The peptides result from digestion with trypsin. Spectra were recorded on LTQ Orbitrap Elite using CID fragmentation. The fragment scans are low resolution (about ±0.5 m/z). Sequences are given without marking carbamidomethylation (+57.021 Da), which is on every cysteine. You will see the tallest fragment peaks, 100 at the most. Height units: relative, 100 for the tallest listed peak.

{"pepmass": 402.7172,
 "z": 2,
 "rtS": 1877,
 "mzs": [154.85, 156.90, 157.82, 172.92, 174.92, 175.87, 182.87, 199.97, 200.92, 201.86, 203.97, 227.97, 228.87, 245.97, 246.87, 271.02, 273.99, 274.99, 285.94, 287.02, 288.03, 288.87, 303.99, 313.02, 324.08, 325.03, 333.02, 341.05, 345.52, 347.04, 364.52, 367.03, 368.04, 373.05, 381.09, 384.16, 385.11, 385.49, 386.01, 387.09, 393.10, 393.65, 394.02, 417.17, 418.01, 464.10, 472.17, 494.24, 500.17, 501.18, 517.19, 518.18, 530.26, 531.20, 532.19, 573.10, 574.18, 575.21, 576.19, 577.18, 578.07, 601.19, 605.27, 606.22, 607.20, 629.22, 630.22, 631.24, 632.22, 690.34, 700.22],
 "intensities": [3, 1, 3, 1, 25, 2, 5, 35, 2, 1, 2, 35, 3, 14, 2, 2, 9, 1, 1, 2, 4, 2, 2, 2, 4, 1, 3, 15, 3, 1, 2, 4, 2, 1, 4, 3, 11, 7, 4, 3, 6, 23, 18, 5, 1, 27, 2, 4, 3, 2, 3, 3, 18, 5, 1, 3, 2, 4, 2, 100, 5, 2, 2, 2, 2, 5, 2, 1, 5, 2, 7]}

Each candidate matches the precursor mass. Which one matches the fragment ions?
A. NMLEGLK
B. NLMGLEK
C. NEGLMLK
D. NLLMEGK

The answer is D.

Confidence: 85%
Peak annotations:
ion	m/z
a2	199.97
b2	227.97
a3	313.02
b3-NH3	324.08
y3	333.02
b3	341.05
precursor-H2O 2+	393.65
y4	464.10
b4	472.17
y5	577.18
y5 13C	578.07
b5	601.19
y6	690.34